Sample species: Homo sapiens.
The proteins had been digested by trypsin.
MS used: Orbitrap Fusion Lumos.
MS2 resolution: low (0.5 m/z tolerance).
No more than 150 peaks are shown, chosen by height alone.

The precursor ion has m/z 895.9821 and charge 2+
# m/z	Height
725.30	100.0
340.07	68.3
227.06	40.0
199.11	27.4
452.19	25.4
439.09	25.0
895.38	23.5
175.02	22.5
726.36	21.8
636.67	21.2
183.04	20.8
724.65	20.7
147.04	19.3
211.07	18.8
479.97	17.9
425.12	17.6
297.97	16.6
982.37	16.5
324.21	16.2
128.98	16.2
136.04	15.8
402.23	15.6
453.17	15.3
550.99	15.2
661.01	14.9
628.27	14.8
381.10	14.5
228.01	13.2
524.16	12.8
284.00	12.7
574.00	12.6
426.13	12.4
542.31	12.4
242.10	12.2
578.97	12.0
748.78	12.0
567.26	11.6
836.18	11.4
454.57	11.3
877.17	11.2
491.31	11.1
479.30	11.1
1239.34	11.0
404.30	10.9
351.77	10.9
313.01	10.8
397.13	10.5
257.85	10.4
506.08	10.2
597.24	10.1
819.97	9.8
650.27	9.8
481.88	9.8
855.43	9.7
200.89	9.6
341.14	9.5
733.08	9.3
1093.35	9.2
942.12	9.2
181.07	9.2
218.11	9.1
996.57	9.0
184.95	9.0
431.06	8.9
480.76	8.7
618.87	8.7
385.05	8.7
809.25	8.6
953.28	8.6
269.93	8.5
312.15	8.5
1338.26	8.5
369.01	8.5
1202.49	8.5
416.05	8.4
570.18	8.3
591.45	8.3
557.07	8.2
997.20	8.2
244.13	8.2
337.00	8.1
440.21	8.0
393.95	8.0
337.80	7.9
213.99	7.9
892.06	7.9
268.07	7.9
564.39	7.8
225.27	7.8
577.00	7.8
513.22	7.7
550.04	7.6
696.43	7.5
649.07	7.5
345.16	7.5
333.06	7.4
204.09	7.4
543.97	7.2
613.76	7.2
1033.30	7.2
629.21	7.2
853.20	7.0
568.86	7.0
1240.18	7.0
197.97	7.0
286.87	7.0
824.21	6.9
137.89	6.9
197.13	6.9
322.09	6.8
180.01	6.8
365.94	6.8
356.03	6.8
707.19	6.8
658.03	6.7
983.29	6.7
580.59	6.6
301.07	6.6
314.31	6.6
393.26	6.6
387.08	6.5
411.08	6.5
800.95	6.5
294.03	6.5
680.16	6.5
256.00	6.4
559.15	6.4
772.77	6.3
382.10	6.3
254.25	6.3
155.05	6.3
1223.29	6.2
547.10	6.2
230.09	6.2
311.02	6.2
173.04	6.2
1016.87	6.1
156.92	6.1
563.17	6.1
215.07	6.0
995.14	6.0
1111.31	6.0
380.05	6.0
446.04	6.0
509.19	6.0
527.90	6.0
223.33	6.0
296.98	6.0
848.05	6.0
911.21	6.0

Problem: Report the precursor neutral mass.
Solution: In daltons, 1789.950, from (m/z − 1.00728) × 2.

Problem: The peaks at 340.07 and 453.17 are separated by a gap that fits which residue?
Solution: Observed difference: 113.10. Matching residue: leucine or isoleucine (L/I). Residue mass: 113.08.

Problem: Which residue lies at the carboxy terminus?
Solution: Residue: lysine (K).

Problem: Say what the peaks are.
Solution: 147.04 (y1 +K) | 345.16 (y3 +VV) | 402.23 (y4 +G) | 628.27 (y6 +PE) | 725.30 (y7 +P) | 982.37 (y10 +GAE) | 211.07 (b2 +IP) | 340.07 (b3 +E) | 453.17 (b4 +L) | 809.25 (b7 +VQE) | 128.98 (y1-H2O) | 513.22 (y5-H2O) | 322.09 (b3-H2O) | 183.04 (a2) | 312.15 (a3) | 425.12 (a4) | 524.16 (a5) | 629.21 (y6 iso1) | 726.36 (y7 iso1) | 983.29 (y10 iso1)

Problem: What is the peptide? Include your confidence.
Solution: IPELVQEGAEPPEGVVK
P(correct): 99%